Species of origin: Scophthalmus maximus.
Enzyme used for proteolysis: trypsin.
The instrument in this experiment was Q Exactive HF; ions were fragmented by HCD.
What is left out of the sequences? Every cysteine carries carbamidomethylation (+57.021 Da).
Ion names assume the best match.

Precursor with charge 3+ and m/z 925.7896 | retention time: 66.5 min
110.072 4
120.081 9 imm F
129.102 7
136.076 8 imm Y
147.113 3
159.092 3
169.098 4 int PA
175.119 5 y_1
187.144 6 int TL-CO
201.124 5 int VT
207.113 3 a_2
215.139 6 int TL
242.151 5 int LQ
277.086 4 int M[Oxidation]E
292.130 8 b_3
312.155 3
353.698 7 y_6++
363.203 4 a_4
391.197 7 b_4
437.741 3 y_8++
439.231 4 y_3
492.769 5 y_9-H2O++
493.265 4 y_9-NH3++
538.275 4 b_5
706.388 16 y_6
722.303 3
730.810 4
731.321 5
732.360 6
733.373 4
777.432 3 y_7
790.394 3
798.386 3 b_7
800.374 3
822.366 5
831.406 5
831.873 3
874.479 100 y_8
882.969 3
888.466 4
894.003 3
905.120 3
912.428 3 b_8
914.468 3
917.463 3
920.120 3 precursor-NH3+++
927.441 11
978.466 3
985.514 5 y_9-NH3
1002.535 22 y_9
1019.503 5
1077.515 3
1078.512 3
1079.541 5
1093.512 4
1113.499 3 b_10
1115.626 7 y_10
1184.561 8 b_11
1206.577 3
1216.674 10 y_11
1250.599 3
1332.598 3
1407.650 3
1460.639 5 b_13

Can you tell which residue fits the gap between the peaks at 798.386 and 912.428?
Here the gap is 114.042, a match for asparagine (N) with its residue mass of 114.043.

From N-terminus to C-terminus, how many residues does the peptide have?
It has 25 residues.

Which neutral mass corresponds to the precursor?
From (m/z − 1.00728) × 3 we get 2774.347 Da.

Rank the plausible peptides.
SFGVFLM[Oxidation]NSNAM[Oxidation]EVTLQPAPAVTYR 0.99
Probable co-eluting peptide: GRPTYEALMQMEYLDM[Oxidation]VVNESQR [z=3] - y_6 732.360, y_8 978.466, b_9 1019.503, y_10 1206.577, b_12 1407.650